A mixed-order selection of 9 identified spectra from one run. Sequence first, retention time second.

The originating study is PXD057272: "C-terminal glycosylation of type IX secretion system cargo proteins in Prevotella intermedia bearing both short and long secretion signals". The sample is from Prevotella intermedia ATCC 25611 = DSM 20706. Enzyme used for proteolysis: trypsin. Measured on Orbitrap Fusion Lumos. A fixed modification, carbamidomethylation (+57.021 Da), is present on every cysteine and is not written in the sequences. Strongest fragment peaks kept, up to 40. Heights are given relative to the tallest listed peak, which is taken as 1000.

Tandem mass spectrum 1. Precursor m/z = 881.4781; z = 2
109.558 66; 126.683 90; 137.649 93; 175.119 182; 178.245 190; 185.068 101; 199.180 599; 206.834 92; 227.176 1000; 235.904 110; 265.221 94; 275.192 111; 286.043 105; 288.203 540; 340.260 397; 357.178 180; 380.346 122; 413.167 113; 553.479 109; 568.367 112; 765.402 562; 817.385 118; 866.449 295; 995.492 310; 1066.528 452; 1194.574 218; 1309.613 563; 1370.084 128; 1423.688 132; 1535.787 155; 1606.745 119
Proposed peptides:
- LILIDQAETPQHDIR: firm
Peak identities:
y1	175.119
a2	199.180
b2	227.176
y2	288.203
b3	340.260
internal IDQ	357.178
b5	568.367
y6	765.402
y7	866.449
y8	995.492
y9	1066.528
y11	1309.613
y13	1535.787
Eluted at 36.3 min

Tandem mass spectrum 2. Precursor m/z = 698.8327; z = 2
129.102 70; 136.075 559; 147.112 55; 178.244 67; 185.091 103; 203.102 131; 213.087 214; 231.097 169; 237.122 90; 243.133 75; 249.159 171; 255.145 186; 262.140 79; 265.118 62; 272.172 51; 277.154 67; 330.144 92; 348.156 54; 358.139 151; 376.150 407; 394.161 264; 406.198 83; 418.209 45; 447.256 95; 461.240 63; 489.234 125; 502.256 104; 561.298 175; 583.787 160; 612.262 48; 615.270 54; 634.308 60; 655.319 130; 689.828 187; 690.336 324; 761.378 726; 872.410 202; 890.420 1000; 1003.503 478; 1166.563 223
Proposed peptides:
- ETYLEAENGKDK: firm
Peak identities:
y1-H2O	129.102
Y immonium	136.075
y1	147.112
a2	203.102
b2-H2O	213.087
b2	231.097
internal TY-CO	237.122
internal LE	243.133
internal YL-CO	249.159
y2	262.140
internal TY	265.118
internal YL	277.154
b3-H2O	376.150
b3	394.161
internal YLE	406.198
y4	447.256
b4-H2O	489.234
y9++	502.256
y5	561.298
y10++	583.787
y11++	634.308
parent-H2O++	689.828
y6	690.336
y7	761.378
y8-H2O	872.410
y8	890.420
y9	1003.503
y10	1166.563
Eluted at 21.9 min

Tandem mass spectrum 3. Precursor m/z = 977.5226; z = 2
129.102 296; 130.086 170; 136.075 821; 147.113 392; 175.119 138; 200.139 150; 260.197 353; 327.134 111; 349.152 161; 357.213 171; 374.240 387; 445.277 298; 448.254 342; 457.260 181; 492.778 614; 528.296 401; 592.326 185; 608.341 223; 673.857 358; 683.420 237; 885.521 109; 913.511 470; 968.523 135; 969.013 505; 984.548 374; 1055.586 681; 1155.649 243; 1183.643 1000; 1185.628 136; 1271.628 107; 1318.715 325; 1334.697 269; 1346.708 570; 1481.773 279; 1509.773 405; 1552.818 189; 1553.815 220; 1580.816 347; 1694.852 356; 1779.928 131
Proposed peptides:
- RIQTALTEAAQYYANLK: firm
Peak identities:
y1-H2O	129.102
y1-NH3	130.086
Y immonium	136.075
y1	147.113
y2	260.197
internal YY	327.134
internal YAN	349.152
y3-NH3	357.213
y3	374.240
y4	445.277
b8-H2O++	448.254
b8++	457.260
b9++	492.778
b10++	528.296
b11++	592.326
y5	608.341
b12++	673.857
b6	683.420
a8	885.521
b8	913.511
parent-H2O++	968.523
parent-NH3++	969.013
b9	984.548
b10	1055.586
a11	1155.649
b11	1183.643
y11	1271.628
a12	1318.715
b12	1346.708
a13	1481.773
b13	1509.773
a14	1552.818
a14 iso1	1553.815
b14	1580.816
b15	1694.852
y16-H2O	1779.928
Eluted at 42.4 min

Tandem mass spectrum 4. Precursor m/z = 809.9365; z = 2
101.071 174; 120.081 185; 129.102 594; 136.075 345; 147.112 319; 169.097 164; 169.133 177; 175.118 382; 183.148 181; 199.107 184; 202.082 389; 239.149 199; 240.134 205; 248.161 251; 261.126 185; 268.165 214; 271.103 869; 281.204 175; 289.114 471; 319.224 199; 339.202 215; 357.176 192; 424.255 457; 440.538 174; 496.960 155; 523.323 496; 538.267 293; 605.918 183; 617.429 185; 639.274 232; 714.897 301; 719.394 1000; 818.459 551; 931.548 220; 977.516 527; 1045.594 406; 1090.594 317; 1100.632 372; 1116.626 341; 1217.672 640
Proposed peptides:
- SNSITANLVGTAIETK: firm
Peak identities:
y1-H2O	129.102
y1	147.112
b2	202.082
y2	248.161
b3-H2O	271.103
b3	289.114
y7	719.394
y8	818.459
y9	931.548
y10	1045.594
y11	1116.626
y12	1217.672
Eluted at 41.1 min

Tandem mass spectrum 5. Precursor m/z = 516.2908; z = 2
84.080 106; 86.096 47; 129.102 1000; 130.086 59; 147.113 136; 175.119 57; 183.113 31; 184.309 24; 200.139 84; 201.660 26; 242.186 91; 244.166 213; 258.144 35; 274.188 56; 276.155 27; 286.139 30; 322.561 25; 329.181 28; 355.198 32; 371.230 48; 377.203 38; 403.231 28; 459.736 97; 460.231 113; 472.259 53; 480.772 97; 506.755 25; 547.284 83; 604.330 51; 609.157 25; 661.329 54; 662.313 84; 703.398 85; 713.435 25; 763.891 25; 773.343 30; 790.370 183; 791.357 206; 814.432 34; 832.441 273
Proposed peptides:
- AKEVNLTEK: firm
Peak identities:
K-NH3 immonium	84.080
L/I immonium	86.096
y1-H2O	129.102
y1-NH3	130.086
y1	147.113
b2-NH3	183.113
b2	200.139
y2-H2O	258.144
y2	276.155
b3	329.181
y3	377.203
y8-NH3++	472.259
y8++	480.772
y5	604.330
y6	703.398
y7-H2O	814.432
y7	832.441
Eluted at 19.4 min

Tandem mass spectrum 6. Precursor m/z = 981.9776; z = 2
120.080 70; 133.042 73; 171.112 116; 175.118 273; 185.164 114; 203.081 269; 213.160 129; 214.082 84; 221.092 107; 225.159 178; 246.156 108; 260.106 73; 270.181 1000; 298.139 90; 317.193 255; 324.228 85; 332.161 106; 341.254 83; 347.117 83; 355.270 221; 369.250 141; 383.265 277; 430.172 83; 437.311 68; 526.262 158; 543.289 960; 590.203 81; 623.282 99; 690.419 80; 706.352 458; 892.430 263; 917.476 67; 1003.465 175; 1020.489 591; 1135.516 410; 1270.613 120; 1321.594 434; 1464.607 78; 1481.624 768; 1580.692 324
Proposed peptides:
- LGVLVCWDQWYPEAAR: firm
Peak identities:
C(cam) immonium	133.042
b2	171.112
y1	175.118
internal VL-CO	185.164
internal VL	213.160
y2	246.156
internal VC	260.106
b3	270.181
internal PEA	298.139
y3	317.193
internal CW	347.117
a4	355.270
internal GVLV	369.250
b4	383.265
internal WDQ	430.172
y5-NH3	526.262
y5	543.289
internal CWDQ	590.203
y6	706.352
y7	892.430
y8-NH3	1003.465
y8	1020.489
y9	1135.516
y10	1321.594
y11-NH3	1464.607
y11	1481.624
y12	1580.692
Eluted at 53.3 min

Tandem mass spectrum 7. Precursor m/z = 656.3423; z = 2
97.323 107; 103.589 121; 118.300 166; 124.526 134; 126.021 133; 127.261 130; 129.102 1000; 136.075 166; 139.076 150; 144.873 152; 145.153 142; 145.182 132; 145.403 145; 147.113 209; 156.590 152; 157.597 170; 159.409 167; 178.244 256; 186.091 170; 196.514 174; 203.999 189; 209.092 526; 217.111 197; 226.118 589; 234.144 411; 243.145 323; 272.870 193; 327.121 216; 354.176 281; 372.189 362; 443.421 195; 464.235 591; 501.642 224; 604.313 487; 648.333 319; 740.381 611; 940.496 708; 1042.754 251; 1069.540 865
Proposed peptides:
- NKETVYITESK: firm
Peak identities:
y1-H2O	129.102
Y immonium	136.075
y1	147.113
b2-NH3	226.118
y2	234.144
b2	243.145
b3-H2O	354.176
b3	372.189
y4	464.235
y6	740.381
y8	940.496
y9	1069.540
Eluted at 22.7 min

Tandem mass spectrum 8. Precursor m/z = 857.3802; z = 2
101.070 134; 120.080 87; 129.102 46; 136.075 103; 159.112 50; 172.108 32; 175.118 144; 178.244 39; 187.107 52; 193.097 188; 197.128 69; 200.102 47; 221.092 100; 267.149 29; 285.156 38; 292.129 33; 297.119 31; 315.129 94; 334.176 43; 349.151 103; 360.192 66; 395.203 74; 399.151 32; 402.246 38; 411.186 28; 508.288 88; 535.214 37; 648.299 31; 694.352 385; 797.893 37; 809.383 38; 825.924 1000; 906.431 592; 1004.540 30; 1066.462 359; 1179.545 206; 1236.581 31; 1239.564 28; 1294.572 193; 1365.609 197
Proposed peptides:
- GYQADLCPDGEIGYR: firm
Peak identities:
Q immonium	101.070
Y immonium	136.075
internal QA-CO	172.108
y1	175.118
a2	193.097
internal QA	200.102
b2	221.092
internal YQ	292.129
internal QAD	315.129
internal IGY	334.176
b3	349.151
y3	395.203
internal PDGE	399.151
y4	508.288
b5	535.214
b6	648.299
y6	694.352
y7	809.383
y8	906.431
y9	1066.462
y10	1179.545
y11	1294.572
y12	1365.609
Eluted at 36.7 min

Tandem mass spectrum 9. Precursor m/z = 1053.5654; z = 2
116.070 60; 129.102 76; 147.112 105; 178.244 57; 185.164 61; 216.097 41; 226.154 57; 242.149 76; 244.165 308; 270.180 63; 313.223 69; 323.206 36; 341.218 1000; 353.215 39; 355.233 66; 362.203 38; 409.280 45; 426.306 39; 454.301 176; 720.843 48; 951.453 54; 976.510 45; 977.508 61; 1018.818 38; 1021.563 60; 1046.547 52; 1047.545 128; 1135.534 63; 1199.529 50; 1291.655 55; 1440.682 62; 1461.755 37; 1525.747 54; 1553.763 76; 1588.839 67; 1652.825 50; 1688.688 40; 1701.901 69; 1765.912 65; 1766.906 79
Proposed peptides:
- LVGALIM[Oxidation]THSDDNGLVLPPK: firm
Peak identities:
y1-H2O	129.102
y1	147.112
a2	185.164
y2-H2O	226.154
internal GAL	242.149
y2	244.165
b3	270.180
a4	313.223
b4-H2O	323.206
b4	341.218
internal GALI	355.233
a5	426.306
b5	454.301
b14++	720.843
parent-CH4SO++	1021.563
y12	1291.655
b14	1440.682
b15	1553.763
y15-CH4SO	1588.839
b16	1652.825
b17	1765.912
b17 iso1	1766.906
Eluted at 40.9 min